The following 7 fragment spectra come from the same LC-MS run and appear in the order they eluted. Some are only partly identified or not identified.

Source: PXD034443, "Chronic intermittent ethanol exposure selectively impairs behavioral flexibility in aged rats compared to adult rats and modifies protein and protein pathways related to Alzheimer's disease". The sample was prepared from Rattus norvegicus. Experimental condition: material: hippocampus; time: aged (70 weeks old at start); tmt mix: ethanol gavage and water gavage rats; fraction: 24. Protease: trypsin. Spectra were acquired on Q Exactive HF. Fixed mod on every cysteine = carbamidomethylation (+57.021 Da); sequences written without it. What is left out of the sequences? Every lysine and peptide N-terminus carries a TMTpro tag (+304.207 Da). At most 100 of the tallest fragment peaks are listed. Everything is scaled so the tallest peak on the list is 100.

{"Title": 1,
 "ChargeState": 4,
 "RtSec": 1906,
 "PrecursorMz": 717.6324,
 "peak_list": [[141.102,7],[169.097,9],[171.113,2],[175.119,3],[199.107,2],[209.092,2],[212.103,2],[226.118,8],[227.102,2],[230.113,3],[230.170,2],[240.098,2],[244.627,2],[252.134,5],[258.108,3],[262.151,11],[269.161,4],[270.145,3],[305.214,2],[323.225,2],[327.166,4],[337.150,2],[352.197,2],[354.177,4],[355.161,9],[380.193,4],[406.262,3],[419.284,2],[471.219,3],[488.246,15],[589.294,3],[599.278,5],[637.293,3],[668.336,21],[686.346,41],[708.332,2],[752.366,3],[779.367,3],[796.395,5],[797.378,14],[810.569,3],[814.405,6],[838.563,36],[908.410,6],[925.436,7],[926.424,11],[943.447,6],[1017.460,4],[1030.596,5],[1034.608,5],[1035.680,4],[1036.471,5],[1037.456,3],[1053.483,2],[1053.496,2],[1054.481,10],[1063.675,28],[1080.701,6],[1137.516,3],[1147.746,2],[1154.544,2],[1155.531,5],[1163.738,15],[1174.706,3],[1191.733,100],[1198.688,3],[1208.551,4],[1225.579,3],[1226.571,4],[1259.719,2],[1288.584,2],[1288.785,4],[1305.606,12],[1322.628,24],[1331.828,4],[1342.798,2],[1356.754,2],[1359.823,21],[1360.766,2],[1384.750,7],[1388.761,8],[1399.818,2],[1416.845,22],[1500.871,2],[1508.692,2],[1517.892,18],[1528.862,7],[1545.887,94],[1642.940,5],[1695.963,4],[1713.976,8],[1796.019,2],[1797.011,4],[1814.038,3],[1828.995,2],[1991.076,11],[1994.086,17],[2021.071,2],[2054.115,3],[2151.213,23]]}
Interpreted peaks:
y1	175.119
y2	262.151
y4	488.246
y4 2+	244.627
y5	589.294
y6	686.346
y7	814.405
y8	943.447
y10	1154.544
y11	1225.579
y12	1322.628
y14	1508.692
b1	406.262
b2	838.563
b4	1063.675
b5	1191.733
b6	1288.785
b7	1359.823
b8	1416.845
b9	1545.887
b10	1642.940
b11	1713.976
b12	1797.011
b14	2054.115
y4-NH3	471.219
y6-H2O	668.336
y7-H2O	796.395
y7-NH3	797.378
y8-H2O	925.436
y8-NH3	926.424
y9-H2O	1053.496
y9-NH3	1054.481
y10-NH3	1137.516
y11-NH3	1208.551
y12-NH3	1305.606
b5-NH3	1174.706
b7-NH3	1342.798
b8-NH3	1399.818
b9-NH3	1528.862
b11-H2O	1695.963
a2	810.569
a4	1035.680
a5	1163.738
a7	1331.828
a9	1517.892
int PA-CO	141.102
int PA	169.097
int PT-CO	171.113
int PT	199.107
int EP-H2O	209.092
int T(-h2o)Q	212.103
int PQ	226.118
int EP	227.102
int QE-CO	230.113
int QE-H2O	240.098
int PAT(-h2o)	252.134
int QE	258.108
int QPT	327.166
int EQP-H2O	337.150
int PQQ	354.177
int EQP	355.161
int PAT(-h2o)Q	380.193
int PAT(-h2o)QEQ	637.293
whole tag	305.214
Call: TKPQQPAGEPAT(-h2o)QEQPTPESR
Confidence: very likely
Runners-up: n/a
Theoretical neutral mass: 2866.5070 Da
Error: -2.3 ppm
From protein: Rabphilin-3A (Rph3a, P47709)
Observed mass: 2866.500 Da

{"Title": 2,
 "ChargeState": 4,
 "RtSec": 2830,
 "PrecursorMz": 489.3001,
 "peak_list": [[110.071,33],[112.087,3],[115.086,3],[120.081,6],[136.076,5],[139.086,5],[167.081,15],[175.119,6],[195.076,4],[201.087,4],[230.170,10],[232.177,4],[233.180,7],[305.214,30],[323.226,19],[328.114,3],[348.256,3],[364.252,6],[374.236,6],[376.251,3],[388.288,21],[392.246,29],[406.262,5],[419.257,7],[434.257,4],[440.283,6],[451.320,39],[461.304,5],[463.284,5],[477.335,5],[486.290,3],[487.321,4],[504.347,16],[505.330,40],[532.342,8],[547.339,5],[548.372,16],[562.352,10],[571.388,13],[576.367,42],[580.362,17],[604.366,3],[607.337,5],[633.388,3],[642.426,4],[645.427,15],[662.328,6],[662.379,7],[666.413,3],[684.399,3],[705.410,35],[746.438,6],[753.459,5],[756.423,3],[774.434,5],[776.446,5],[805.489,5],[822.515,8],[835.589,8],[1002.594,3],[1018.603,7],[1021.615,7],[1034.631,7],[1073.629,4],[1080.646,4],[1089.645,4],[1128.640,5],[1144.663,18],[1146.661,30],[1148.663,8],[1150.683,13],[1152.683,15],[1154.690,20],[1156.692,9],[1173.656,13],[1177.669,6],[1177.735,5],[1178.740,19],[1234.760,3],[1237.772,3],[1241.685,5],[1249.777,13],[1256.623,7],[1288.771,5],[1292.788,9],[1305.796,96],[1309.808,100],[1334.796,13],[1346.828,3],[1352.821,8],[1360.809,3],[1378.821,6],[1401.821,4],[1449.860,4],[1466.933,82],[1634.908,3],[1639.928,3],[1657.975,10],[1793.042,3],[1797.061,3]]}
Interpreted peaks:
y1	451.320
y2	580.362
y4	746.438
y5	1178.740
y6	1249.777
y7	1378.821
y8	1449.860
b1	392.246
b2	505.330
b3	576.367
b4	705.410
b5	776.446
y2-H2O	562.352
y7-H2O	1360.809
b2-H2O	487.321
a1	364.252
a2	477.335
a3	548.372
int EAK	633.388
whole tag	305.214
Call: SLAEAKS(-h2o)PEK
Confidence: very likely
Runners-up: n/a
Theoretical neutral mass: 1953.1717 Da
Error: -0.2 ppm
From protein: Neurofilament heavy polypeptide (Nefh, P16884)
Observed mass: 1953.171 Da

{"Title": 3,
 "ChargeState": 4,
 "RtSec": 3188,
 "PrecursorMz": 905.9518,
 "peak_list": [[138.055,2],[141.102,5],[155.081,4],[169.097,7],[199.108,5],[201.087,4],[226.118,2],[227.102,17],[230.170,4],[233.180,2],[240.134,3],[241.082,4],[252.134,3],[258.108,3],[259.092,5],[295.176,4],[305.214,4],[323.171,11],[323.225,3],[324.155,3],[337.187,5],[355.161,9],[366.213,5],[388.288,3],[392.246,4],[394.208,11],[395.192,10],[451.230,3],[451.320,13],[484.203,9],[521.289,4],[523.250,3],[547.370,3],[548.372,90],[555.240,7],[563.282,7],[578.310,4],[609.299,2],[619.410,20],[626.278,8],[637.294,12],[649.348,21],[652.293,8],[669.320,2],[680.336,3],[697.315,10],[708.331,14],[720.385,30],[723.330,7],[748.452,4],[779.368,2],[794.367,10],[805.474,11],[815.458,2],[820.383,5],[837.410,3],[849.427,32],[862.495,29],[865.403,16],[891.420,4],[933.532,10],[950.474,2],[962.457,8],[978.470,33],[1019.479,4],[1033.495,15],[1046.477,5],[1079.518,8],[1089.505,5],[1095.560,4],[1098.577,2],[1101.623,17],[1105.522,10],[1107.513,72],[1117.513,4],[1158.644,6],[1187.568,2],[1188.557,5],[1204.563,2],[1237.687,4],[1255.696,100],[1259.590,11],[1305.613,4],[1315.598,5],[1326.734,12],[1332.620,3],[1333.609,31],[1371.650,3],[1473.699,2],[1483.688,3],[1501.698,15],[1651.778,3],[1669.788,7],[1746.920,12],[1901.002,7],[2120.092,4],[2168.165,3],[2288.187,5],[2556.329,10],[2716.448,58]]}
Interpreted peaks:
y1	451.320
y2	548.372
y3	619.410
y4	748.452
y5	805.474
y6	862.495
y7	933.532
y9	1101.623
y10	1158.644
y11	1255.696
y12	1326.734
y20	2120.092
y22	2288.187
b1	392.246
b2	521.289
b3	578.310
b4	649.348
b5	720.385
b6	849.427
b7	978.470
b8	1107.513
b9	1204.563
b10	1333.609
b12	1501.698
b14	1669.788
y4-NH3 2+	366.213
y11-H2O	1237.687
b8-H2O	1089.505
b10-H2O	1315.598
b12-H2O	1483.688
b14-H2O	1651.778
a7	950.474
a8	1079.518
a10	1305.613
a12	1473.699
int PA-CO	141.102
int PG	155.081
int PA	169.097
int Q(deam)P-CO	199.108
int AE	201.087
int APG	226.118
int Q(deam)P	227.102
int APA	240.134
int EE-H2O	241.082
int PGP	252.134
int EQ	258.108
int EE	259.092
int APGP	323.171
int PEP	324.155
int PAPA	337.187
int PEQ	355.161
int PGPAA	394.208
int PEPA	395.192
int PGPAAG	451.230
int PEQE	484.203
int PAPEQ	523.250
int PEQEA	555.240
int PEPAPA	563.282
int PEQEAA	626.278
int PAPEQE	652.293
whole tag	305.214
Call: SEGAAEEQ(deam)PEPAPAPEQEAAAPGPAAGGEAPK
Confidence: near certain
Runners-up: n/a
Theoretical neutral mass: 3619.7775 Da
Error: +0.2 ppm
From protein: Brain acid soluble protein 1 (Basp1, Q05175)
Observed mass: 3619.778 Da

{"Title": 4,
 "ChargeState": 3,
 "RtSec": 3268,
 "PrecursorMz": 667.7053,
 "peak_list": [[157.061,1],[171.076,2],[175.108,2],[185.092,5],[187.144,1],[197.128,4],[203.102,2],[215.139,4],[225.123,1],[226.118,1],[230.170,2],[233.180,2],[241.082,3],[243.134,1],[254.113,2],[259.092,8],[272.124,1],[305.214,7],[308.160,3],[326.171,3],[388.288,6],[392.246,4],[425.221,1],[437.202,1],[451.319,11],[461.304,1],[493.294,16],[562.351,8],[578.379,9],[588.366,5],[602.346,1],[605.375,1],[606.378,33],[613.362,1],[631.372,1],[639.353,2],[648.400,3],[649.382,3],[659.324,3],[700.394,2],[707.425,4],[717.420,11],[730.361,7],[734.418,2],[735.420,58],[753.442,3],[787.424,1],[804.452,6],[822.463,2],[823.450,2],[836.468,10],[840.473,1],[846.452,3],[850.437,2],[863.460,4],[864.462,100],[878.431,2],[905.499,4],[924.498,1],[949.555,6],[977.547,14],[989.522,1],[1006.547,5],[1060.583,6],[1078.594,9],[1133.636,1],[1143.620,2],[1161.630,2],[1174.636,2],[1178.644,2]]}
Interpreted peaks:
y1	451.319
y4	753.442
y5	840.473
b1	392.246
b2	493.294
b3	606.378
b4	735.420
b5	864.462
b6	977.547
b7	1078.594
b8	1161.630
y2-NH3	562.351
y3-H2O	648.400
y3-NH3	649.382
y5-H2O	822.463
y5-NH3	823.450
y6-H2O	905.499
y7-H2O	1006.547
b3-H2O	588.366
b5-H2O	846.452
b7-H2O	1060.583
b8-H2O	1143.620
a3	578.379
a4	707.425
a5	836.468
a6	949.555
a8	1133.636
int T(-h2o)S	171.076
int TT(-h2o)	185.092
int TI-CO	187.144
int TI-H2O	197.128
int TI	215.139
int IE-H2O	225.123
int EE-H2O	241.082
int IE	243.134
int TT(-h2o)S-H2O	254.113
int EE	259.092
int TT(-h2o)S	272.124
whole tag	305.214
Call: STIEEITT(-h2o)SSSQK
Confidence: likely
Runners-up: STIEEIT(-h2o)TSSSQK, long shot
From protein: Alpha-internexin (Ina, P23565)
Observed mass: 2000.094 Da

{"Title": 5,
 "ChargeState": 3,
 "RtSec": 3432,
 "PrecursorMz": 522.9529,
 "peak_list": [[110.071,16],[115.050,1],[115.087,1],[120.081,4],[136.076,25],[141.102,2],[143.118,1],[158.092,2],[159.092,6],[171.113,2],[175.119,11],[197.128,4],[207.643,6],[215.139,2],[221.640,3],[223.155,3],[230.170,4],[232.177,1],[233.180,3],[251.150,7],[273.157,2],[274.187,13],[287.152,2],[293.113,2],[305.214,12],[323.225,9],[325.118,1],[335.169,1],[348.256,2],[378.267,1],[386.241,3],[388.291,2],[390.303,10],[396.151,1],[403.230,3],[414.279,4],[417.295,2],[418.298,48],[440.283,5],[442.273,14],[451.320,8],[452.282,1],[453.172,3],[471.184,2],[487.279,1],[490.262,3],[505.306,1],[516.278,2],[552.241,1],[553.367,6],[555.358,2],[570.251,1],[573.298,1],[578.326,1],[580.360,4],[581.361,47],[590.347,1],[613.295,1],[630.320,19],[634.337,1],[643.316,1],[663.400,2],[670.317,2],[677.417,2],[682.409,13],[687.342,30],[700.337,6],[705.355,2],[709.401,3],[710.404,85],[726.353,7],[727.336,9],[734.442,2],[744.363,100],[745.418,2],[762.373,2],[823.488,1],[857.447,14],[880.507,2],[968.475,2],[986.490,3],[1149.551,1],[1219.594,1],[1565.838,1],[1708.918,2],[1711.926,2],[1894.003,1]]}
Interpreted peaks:
y1	175.119
y2	274.187
y3	403.230
y4	490.262
y5	573.298
y5 2+	287.152
y6	630.320
y7	687.342
y8	744.363
y9	857.447
y10	986.490
y11	1149.551
b1	418.298
b2	581.361
b3	710.404
b4	823.488
b5	880.507
y1-NH3	158.092
y6-NH3	613.295
y7-NH3	670.317
y7-H2O 2+	335.169
y8-H2O	726.353
y8-NH3	727.336
y10-H2O	968.475
a1	390.303
a2	553.367
a3	682.409
int GG	115.050
int IG-CO	143.118
int IG	171.113
int YE	293.113
imm Y	136.076
whole tag	305.214
Call: LYEIGGGT(-h2o)SEVR
Confidence: very likely
Runners-up: n/a
Theoretical neutral mass: 1565.8374 Da
Error: -0.3 ppm
From protein: Isovaleryl-CoA dehydrogenase, mitochondrial (Ivd, P12007)
Observed mass: 1565.837 Da

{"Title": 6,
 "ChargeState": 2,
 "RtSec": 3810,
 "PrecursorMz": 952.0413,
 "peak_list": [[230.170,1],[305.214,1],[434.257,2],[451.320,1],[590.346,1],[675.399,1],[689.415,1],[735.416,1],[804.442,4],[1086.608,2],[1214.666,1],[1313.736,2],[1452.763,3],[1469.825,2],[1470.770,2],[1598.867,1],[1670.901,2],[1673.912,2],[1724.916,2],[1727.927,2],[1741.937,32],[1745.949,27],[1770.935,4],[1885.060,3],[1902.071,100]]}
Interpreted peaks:
y1	451.320
y8	1086.608
y9	1214.666
y10	1313.736
y12	1469.825
y12 2+	735.416
b1	434.257
b3	590.346
b4	689.415
b12	1452.763
whole tag	305.214
Call: EGVVQGVASVAEK with a sodium ion in place of a proton (+21.982 Da); the site is not settled
Confidence: toss-up
Runners-up: n/a
Observed mass: 1902.068 Da

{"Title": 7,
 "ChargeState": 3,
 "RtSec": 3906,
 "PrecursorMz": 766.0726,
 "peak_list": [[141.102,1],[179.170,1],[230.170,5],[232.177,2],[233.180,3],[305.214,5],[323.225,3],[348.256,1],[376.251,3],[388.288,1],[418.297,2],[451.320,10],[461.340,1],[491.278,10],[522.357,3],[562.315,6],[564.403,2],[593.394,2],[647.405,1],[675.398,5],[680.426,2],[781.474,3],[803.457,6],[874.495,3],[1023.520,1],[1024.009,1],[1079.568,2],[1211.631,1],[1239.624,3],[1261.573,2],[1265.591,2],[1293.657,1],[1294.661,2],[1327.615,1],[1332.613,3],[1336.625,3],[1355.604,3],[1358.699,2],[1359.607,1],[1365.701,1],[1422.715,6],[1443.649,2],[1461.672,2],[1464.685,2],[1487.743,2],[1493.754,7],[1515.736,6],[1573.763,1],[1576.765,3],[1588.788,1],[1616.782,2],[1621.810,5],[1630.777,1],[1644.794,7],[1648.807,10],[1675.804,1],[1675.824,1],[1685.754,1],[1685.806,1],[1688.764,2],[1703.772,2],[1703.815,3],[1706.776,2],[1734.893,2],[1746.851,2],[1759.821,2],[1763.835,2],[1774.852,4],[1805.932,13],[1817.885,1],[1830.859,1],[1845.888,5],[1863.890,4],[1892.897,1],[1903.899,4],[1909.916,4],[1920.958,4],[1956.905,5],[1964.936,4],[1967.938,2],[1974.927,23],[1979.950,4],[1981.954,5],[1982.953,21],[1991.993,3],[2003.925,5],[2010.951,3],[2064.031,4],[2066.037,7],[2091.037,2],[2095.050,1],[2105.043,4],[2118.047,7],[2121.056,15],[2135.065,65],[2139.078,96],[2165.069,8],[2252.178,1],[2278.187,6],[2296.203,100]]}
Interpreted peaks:
y1	451.320
y2	522.357
y3	593.394
y4	680.426
y5	781.474
y7	1079.568
y9	1294.661
y10	1365.701
y11	1422.715
y12	1493.754
y13	1621.810
y14	1734.893
y15	1805.932
y16	1920.958
b1	376.251
b2	491.278
b3	562.315
b4	675.398
b5	803.457
b6	874.495
b12	1515.736
b13	1616.782
b14	1703.815
b15	1774.852
b16	1845.888
b14-H2O	1685.806
a1	348.256
a4	647.405
a12	1487.743
a13	1588.788
a14	1675.824
a15	1746.851
a16	1817.885
parent	2296.203
whole tag	305.214
Call: ADALQAGASQFETSAAK + a sodium ion in place of a proton (+21.982 Da) (site open)
Confidence: very likely
Runners-up: n/a
Observed mass: 2295.196 Da